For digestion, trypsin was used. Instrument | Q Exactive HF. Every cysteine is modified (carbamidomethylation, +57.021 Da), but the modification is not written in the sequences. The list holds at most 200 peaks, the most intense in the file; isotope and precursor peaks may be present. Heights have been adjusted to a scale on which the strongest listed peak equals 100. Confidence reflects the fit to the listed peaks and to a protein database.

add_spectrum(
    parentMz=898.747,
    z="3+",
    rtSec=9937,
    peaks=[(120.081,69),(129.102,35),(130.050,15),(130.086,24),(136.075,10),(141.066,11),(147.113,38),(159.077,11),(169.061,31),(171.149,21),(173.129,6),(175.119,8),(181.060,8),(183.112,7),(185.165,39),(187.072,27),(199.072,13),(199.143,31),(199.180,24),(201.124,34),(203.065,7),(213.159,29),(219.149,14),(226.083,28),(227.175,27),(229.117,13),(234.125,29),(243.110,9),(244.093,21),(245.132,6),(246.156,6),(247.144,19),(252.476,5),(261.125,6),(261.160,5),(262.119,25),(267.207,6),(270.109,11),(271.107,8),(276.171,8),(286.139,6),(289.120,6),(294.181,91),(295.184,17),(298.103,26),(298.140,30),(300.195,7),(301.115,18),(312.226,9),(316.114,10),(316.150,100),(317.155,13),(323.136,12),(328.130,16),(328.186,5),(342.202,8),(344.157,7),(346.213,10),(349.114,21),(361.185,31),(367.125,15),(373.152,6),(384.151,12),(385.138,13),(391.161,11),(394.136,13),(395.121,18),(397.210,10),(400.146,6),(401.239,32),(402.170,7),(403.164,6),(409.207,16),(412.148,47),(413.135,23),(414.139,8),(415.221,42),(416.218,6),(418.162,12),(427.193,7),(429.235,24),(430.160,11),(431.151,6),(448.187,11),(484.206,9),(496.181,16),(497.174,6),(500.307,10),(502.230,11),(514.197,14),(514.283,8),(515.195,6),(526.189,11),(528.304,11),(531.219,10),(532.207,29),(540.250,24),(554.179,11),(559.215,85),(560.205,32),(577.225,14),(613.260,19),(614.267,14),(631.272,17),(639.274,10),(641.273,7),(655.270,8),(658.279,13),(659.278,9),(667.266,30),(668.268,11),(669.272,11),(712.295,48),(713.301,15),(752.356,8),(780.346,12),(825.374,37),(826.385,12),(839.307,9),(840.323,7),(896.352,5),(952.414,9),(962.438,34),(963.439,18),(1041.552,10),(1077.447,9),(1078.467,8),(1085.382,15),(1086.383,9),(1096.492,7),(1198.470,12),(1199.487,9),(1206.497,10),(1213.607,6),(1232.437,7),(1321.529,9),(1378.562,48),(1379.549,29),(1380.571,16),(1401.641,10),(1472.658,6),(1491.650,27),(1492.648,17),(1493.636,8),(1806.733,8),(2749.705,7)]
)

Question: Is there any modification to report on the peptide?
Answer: The answer is no.

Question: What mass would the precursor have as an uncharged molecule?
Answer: By the relation M = (m/z − 1.00728) × 3, M is 2693.219 Da.

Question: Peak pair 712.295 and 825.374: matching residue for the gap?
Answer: A gap of 113.079 fits leucine or isoleucine (L/I), residue mass 113.084.

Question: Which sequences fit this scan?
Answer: EGENFVVLSDILGDEDHLGDMDFK
Match confidence: 99%

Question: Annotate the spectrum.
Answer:
316.15,LSD internal
294.18,y2
559.22,b5-H2O
120.08,imm. F
1378.56,y12
712.30,y6
412.15,b4-H2O
415.22,VLSD internal
147.11,y1
825.37,y7
129.10,y1-H2O
962.44,y8
560.21,b5-NH3
361.19,NFV internal
169.06,b2-H2O
298.14,LSD-H2O internal
1491.65,y13
187.07,b2
298.10,b3-H2O
262.12,y4-NH3 2+
540.25,y4
429.24,LSDI internal
130.09,y1-NH3
413.14,b4-NH3
963.44,y8 iso1
301.12,GEN internal
1492.65,y13 iso1
295.18,y2 iso1
409.21,y3
713.30,y6 iso1
577.23,b5
317.16,LSD internal iso1
658.28,b6-H2O
159.08,a2
391.16,ENF internal
430.16,b4
1206.50,y10
346.21,FVV internal
316.11,b3
1077.45,y9
1321.53,y11
659.28,b6-H2O iso1
312.23,VVL internal
276.17,y2-H2O
414.14,b4-NH3 iso1
655.27,y5
342.20,DIL internal
373.15,ENF-H2O internal
286.14,LGD internal

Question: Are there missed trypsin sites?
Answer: No site was missed.

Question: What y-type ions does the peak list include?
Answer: y1, y2, y3, y4, y5, y6, y7, y8, y9, y10, y11, y12 and y13.